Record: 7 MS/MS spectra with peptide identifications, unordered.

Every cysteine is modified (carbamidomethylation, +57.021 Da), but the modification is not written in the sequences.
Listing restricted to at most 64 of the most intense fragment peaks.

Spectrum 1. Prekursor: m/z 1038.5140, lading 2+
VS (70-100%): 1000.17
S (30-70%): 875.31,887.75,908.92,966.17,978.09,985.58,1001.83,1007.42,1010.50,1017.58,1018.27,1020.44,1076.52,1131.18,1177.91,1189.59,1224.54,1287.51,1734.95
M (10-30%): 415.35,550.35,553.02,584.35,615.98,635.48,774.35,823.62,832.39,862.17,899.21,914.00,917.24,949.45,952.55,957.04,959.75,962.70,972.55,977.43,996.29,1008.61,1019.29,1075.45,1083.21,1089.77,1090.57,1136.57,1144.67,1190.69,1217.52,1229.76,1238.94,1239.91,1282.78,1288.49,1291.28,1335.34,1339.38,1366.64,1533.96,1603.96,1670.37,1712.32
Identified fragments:
y5: 635.48
y10: 1076.52
y11 +L: 1189.59
y16: 1734.95
b5-H2O: 584.35
a9: 972.55
y11 isotope: 1190.69
Leading candidate: VLEEMDAVLDVGGIFDPEK
Match confidence: probable
Precursor mass error: +0.1 ppm | Intensity explained: 11% | Measured neutral mass: 2075.013 Da

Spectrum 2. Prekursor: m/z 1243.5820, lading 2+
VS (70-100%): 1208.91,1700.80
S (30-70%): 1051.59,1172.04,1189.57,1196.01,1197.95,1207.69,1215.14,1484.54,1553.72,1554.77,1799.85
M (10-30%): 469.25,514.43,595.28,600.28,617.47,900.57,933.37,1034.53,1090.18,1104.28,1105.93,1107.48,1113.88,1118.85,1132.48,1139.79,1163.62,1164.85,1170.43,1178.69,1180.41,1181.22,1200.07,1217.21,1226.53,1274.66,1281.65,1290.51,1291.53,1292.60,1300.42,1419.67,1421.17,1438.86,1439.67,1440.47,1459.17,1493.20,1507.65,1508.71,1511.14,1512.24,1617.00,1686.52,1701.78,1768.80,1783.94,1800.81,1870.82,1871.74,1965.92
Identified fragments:
y10: 1163.62
y13 +DFQ: 1553.72
y14 +F: 1700.80
y15 +V: 1799.85
y15++: 900.57
y16 +A: 1870.82
b8: 933.37
y11-NH3: 1274.66
b12-NH3: 1419.67
y13 isotope: 1554.77
y14 isotope: 1701.78
y15 isotope: 1800.81
y16 isotope: 1871.74
Leading candidate: LQENMAVFDFQLSEEDMQAIK
Match confidence: probable
Precursor mass error: -0.4 ppm | Intensity explained: 25% | Measured neutral mass: 2485.149 Da

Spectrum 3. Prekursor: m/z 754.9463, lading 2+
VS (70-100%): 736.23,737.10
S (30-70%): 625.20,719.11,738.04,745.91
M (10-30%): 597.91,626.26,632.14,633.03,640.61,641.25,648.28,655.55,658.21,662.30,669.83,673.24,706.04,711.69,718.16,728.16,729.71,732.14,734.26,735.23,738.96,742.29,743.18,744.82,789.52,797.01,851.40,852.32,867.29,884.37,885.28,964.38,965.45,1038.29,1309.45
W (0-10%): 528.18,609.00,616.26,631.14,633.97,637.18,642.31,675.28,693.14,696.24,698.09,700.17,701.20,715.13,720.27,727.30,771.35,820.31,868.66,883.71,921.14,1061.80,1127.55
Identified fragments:
y6: 625.20
y8 +LL: 851.40
y10 +YL: 1127.55
y12++ +PN: 669.83
b6: 658.21
b7 +L: 771.35
b8 +L: 884.37
b6-NH3: 641.25
y9 or b9-NH3: 964.38
prec-H2O++: 745.91
y6 isotope: 626.26
Leading candidate: LGPNYLLLPVNAPK
Match confidence: secure
Precursor mass error: +1.2 ppm | Intensity explained: 21% | Measured neutral mass: 1507.878 Da

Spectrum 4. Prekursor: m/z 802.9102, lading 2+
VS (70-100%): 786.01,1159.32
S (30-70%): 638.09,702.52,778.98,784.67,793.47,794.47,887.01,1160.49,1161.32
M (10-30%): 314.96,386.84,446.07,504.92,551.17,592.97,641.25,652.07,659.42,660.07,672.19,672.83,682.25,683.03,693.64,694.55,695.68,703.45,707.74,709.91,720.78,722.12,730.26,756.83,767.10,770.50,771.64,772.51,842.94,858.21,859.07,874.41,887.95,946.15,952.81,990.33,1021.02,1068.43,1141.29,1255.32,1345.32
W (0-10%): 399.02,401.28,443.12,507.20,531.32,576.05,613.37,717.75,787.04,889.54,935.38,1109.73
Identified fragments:
y3 +APK: 314.96
y8: 730.26
y13: 1159.32
y16++ +SGT: 702.52
b5: 446.07
b11: 946.15
y7-H2O: 641.25
y7 or y15++: 659.42
prec-H2O++: 793.47
y13 isotope: 1160.49
Leading candidate: SISGTPSSASASSLGAPK
Match confidence: probable
Precursor mass error: +0.3 ppm | Intensity explained: 22% | Measured neutral mass: 1603.806 Da

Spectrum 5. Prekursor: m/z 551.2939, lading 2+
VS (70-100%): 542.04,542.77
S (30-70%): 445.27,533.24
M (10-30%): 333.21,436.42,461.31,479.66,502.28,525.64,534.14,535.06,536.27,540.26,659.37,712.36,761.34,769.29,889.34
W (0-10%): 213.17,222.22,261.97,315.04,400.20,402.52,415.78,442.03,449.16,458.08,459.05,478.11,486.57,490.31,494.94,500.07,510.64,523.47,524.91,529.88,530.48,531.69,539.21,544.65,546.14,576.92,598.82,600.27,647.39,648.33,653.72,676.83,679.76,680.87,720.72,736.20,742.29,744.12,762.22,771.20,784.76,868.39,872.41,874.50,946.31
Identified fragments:
y2 +SR: 261.97
y3 +A: 333.21
y4 +Q: 461.31
y5 +W: 647.39
y6 +N: 761.34
y7 +Q: 889.34
y7++: 445.27
b2 +VL: 213.17
b6: 769.29
y7-NH3: 872.41
prec-H2O++: 542.04
y6 isotope: 762.22
Leading candidate: VLQNWQASR
Match confidence: secure
Precursor mass error: +0.5 ppm | Intensity explained: 33% | Measured neutral mass: 1100.573 Da

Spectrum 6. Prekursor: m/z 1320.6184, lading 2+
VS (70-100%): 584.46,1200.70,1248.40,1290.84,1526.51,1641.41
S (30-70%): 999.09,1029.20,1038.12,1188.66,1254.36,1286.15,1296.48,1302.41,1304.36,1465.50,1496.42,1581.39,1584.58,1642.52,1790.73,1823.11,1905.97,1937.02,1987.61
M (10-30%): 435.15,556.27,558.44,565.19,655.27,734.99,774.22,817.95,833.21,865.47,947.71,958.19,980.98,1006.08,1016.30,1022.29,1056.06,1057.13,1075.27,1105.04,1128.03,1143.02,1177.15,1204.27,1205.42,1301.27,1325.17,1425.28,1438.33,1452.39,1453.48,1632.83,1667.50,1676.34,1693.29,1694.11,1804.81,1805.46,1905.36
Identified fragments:
y5: 584.46
y6 +A: 655.27
y10: 1188.66
y14: 1584.58
y17 +TYG: 1905.97
b17: 1823.11
y16 or b17-H2O: 1804.81
Leading candidate: TDYGPSNTYGPSVIQLEYAPLEEP
Match confidence: probable
Precursor mass error: -2.1 ppm | Intensity explained: 14% | Measured neutral mass: 2639.222 Da

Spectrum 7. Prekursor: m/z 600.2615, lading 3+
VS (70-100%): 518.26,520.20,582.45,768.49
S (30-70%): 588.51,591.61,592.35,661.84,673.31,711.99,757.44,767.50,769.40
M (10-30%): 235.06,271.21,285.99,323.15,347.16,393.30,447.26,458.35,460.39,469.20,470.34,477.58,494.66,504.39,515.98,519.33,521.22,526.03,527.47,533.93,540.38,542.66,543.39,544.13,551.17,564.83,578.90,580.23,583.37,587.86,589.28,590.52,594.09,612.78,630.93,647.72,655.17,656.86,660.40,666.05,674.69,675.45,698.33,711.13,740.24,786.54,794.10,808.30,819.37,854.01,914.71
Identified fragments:
y3 +FFR: 469.20
y4 +A: 540.38
y6 +TG: 698.33
y13++: 757.44
b3 +DGL: 285.99
b10++: 551.17
b13++ +TGA: 666.05
Leading candidate: DGLM[Oxidation]ATHDEDTGAFFR
Match confidence: probable
Precursor mass error: -0.1 ppm | Intensity explained: 11% | Measured neutral mass: 1797.763 Da

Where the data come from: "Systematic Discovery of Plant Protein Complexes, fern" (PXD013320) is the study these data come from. The biological material was derived from Ceratopteris richardii. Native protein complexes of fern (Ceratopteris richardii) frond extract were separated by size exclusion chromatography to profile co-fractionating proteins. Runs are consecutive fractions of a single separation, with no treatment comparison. Frozen fronds powdered, extracted in Tris/NaCl/NP40 buffer, fractionated by SEC (BioSep SEC-s4000), SP3 bead digestion with trypsin, C18 desalting, Orbitrap Fusion data-dependent CID, 75 min gradient. The proteins were cleaved with trypsin. Mass spectrometer: Orbitrap Fusion. Fragment m/z values are accurate only to about 0.5.